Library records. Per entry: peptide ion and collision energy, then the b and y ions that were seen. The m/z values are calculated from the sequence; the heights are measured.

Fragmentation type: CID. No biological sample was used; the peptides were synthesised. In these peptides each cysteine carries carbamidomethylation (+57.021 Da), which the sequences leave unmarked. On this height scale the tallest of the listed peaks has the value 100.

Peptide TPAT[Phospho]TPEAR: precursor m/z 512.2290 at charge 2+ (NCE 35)
922.40=2 <y8>
849.34=1 <b8>
825.35=16 <y7>
778.30=36 <b7>
754.31=10 <y6>
573.30=49 <y5>
552.21=13 <b5>
472.25=95 <y4>
461.71=100 <y8^2>
451.16=8 <b4>
413.18=24 <y7^2>
377.66=1 <y6^2>
375.20=4 <y3>
287.15=2 <y5^2>
270.14=15 <b3>
246.16=64 <y2>
236.63=2 <y4^2>
199.11=14 <b2>
175.12=7 <y1>

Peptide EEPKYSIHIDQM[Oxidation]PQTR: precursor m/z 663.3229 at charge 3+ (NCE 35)
1004.48=24 <y8>
984.48=6 <b8>
907.42=2 <b15^2>
891.40=43 <y7>
865.44=100 <y14^2>
856.90=7 <b14^2>
847.42=2 <b7>
816.91=9 <y13^2>
792.87=2 <b13^2>
776.37=28 <y6>
752.86=52 <y12^2>
744.35=11 <b12^2>
671.33=13 <y11^2>
648.31=15 <y5>
647.30=2 <b5>
627.82=7 <y10^2>
606.80=24 <b10^2>
571.27=41 <y9^2>
549.28=9 <b9^2>
502.75=17 <y8^2>
501.28=35 <y4>
492.74=15 <b8^2>
484.24=17 <b4>
446.20=4 <y7^2>
388.69=6 <y6^2>
259.09=6 <b2>

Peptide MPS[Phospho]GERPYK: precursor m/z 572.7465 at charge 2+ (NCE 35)
1013.45=4 <y8>
998.38=7 <b8>
916.39=9 <y7>
749.39=24 <y6>
738.26=11 <b6>
692.37=2 <y5>
582.16=6 <b5>
563.33=80 <y4>
507.23=18 <y8^2>
499.69=6 <b8^2>
458.70=100 <y7^2>
453.12=1 <b4>
418.16=2 <b7^2>
407.23=16 <y3>
396.10=7 <b3>
375.20=6 <y6^2>
346.69=1 <y5^2>
310.18=1 <y2>
229.10=7 <b2>

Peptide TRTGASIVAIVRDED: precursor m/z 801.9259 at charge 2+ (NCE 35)
1345.70=14 <y13>
1244.65=6 <y12>
1187.63=2 <y11>
1116.59=10 <y10>
1069.64=9 <b11>
1029.56=6 <y9>
970.57=16 <b10>
916.47=11 <y8>
857.48=12 <b9>
817.41=12 <y7>
786.45=11 <b8>
751.40=7 <y14^2>
746.37=11 <y6>
735.41=66 <b14^2>
687.38=11 <b7>
673.35=3 <y13^2>
670.89=100 <b13^2>
633.28=8 <y5>
622.83=17 <y12^2>
613.37=16 <b12^2>
594.32=1 <y11^2>
574.29=3 <b6>
558.80=2 <y10^2>
535.32=1 <b11^2>
534.22=4 <y4>
485.79=2 <b10^2>
458.74=1 <y8^2>
429.25=3 <b9^2>
378.11=1 <y3>
344.19=1 <b7^2>
258.16=2 <b2>

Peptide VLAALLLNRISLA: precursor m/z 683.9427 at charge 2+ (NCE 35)
1164.75=19 <b11>
1077.71=28 <b10>
1012.65=1 <y9>
964.63=14 <b9>
899.57=5 <y8>
808.53=3 <b8>
786.48=6 <y7>
694.49=4 <b7>
673.40=5 <y6>
639.42=100 <b12^2>
634.41=19 <y12^2>
582.88=43 <b11^2>
581.40=14 <b6>
577.87=2 <y11^2>
559.36=6 <y5>
542.35=3 <y10^2>
539.36=17 <b10^2>
482.82=14 <b9^2>
468.32=2 <b5>
403.26=6 <y4>
355.23=5 <b4>
290.17=6 <y3>
203.14=2 <y2>

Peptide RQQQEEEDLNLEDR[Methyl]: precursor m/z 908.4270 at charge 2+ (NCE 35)
1627.72=36 <b13>
1531.69=1 <y12>
1512.69=14 <b12>
1383.65=14 <b11>
1270.57=10 <b10>
1156.52=4 <b9>
1146.53=8 <y9>
1043.44=79 <b8>
1017.48=10 <y8>
928.41=19 <b7>
888.44=13 <y7>
830.38=2 <y13^2>
799.37=15 <b6>
773.42=100 <y6>
756.85=3 <b12^2>
702.32=2 <y11^2>
692.33=2 <b11^2>
670.33=14 <b5>
660.33=4 <y5>
546.29=3 <y4>
541.28=2 <b4>
522.22=4 <b8^2>
433.20=1 <y3>
413.23=2 <b3>
304.16=7 <y2>
285.17=1 <b2>

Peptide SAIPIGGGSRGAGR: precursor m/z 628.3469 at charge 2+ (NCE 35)
1081.57=6 <b13>
1024.55=1 <b12>
984.53=17 <y11>
896.49=5 <b10>
887.48=3 <y10>
774.40=4 <y9>
740.39=1 <b9>
717.38=2 <y8>
603.33=1 <y6>
596.34=10 <b7>
584.83=5 <y13^2>
549.31=13 <y12^2>
541.29=2 <b13^2>
539.32=1 <b6>
516.30=1 <y5>
512.78=1 <b12^2>
492.77=100 <y11^2>
482.30=1 <b5>
444.24=3 <y10^2>
387.70=3 <y9^2>
369.21=2 <b4>
360.20=5 <y4>
359.19=1 <y8^2>
272.16=2 <b3>